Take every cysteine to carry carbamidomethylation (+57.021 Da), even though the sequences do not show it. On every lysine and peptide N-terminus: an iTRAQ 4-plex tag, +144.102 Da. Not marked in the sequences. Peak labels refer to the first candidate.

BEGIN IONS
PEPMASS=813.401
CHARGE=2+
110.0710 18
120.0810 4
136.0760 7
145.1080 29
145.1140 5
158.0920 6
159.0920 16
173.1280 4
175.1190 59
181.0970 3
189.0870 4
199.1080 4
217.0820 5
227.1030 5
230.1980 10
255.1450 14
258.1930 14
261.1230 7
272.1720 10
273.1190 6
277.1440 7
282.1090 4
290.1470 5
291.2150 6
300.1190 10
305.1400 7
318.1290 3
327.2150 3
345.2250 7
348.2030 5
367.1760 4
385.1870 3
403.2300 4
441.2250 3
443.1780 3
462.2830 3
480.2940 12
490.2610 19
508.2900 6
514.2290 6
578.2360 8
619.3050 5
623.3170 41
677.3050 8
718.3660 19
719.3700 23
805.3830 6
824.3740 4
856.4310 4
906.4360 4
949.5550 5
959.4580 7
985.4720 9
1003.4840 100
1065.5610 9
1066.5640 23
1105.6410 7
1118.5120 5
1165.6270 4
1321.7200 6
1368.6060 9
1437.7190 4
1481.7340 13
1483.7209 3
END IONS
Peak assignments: 1003.4840 is y8+; 175.1190 is y1+; 623.3170 is b4+; 145.1080 is tag ion; 490.2610 is y4+; 159.0920 is imm. W; 258.1930 is b1+; 480.2940 is a3+; 230.1980 is a1+; 1368.6060 is y11+; 985.4720 is y8-H2O+; 345.2250 is b2+; 136.0760 is imm. Y; 158.0920 is y1-NH3+; 805.3830 is y6+; 273.1190 is y2-NH3+; 508.2900 is b3+; 514.2290 is PTWE internal; 619.3050 is y5+; 1118.5120 is y9+; 217.0820 is ES internal; 290.1470 is y2+; 199.1080 is PT internal; 367.1760 is PTW-H2O internal; 906.4360 is y7+; 189.0870 is ES-CO internal; 403.2300 is y3+; 327.2150 is b2-H2O+; 385.1870 is PTW internal; 181.0970 is PT-H2O internal
Likeliest peptide: LSYDPTWESLDR (confidence 99%)
Modifications: only the fixed ones; Theoretical neutral mass: 1624.7855 Da; Intensity explained: 61%; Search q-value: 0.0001; Protein's organism: Mus musculus; Precursor neutral mass: 1624.787 Da; Cleavage: one end was not made by the enzyme; Order not fixed by the main ion series: none

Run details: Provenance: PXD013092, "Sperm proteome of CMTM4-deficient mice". The sample derives from Mus musculus. Proteolysis was carried out with trypsin. Acquisition instrument: Q Exactive.